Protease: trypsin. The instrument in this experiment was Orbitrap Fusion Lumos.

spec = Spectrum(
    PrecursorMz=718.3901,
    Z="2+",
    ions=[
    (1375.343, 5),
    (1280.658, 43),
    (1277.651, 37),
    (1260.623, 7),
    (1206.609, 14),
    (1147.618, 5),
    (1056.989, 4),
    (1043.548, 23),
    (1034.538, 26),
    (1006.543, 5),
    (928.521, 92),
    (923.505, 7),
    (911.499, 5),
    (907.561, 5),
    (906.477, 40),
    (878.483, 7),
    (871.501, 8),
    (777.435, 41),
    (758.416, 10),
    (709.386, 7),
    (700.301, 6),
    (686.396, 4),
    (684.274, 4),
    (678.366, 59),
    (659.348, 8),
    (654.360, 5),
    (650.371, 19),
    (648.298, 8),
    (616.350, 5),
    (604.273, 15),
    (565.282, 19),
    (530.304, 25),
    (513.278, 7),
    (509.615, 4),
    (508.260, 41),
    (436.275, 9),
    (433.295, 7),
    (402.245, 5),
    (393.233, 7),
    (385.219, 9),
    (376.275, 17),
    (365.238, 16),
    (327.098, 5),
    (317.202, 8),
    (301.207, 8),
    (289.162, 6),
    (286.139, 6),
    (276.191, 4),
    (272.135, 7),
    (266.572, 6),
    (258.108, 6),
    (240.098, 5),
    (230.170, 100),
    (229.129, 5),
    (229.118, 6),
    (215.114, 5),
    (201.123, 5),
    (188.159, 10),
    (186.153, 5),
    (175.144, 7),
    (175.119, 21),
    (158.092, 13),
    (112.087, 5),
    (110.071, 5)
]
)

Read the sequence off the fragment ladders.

For the precursor at m/z 718.3901 in charge state 2+, the neutral mass is 1434.766 Da.

y series (read from the C-terminus; start 19.018, water plus a proton):
y1 175.119: +156.101 = R
y? 289.162: +114.043 = a gap consistent with N, or G + G
y? 402.245: +113.083 = L/I
y? 530.304: +128.059 = Q
y? 659.348: +129.044 = E
y? 758.416: +99.068 = V
y? 871.501: +113.085 = L/I
y? 928.521: +57.020 = G
y? 1043.548: +115.027 = D
Last y ion to MH+: 392.22 = Y with the terminal +229.16

b ions read from the N-terminal end; the starting point is a proton (1.007):
b1 393.233: +392.226 = Y with the terminal +229.16
b2 508.260: +115.027 = D
b3 565.282: +57.022 = G
b4 678.366: +113.084 = L/I
b5 777.435: +99.069 = V
b6 906.477: +129.042 = E
b7 1034.538: +128.061 = Q
b8 1147.618: +113.080 = L/I
(MH+ - H2O) less the final b ion: 270.14 = a gap that may be N + R (this step gives no order)

Reading, N- to C-terminus: [TMT6plex]-YDGLVEQL<gap 114.043>R (unresolved stretches are given as masses). L = Leu or Ile.

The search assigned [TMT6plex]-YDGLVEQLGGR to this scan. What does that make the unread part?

Gap 114.043 -> GG (114.043)
Its calculated mass is 1434.767 Da, and the precursor gives 1434.766.

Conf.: almost certain
Fragment annotation: 112.087 is imm(R-17), 158.092 is y1-17, 175.119 is y1, 201.123 is int VE-28, 215.114 is y2-17, 229.118 is int VE, 230.170 is whole tag, 240.098 is int EQ-18, 258.108 is int EQ, 272.135 is y3-17, 286.139 is int DGL, 289.162 is y3, 365.238 is a1, 385.219 is y4-17, 393.233 is b1, 402.245 is y4, 508.260 is b2, 513.278 is y5-17, 530.304 is y5, 565.282 is b3, 650.371 is a4, 659.348 is y6, 678.366 is b4, 709.386 is precursor-18^2+, 758.416 is y7, 777.435 is b5, 871.501 is y8, 878.483 is a6, 906.477 is b6, 911.499 is y9-17, 928.521 is y9, 1006.543 is a7, 1034.538 is b7, 1043.548 is y10, 1147.618 is b8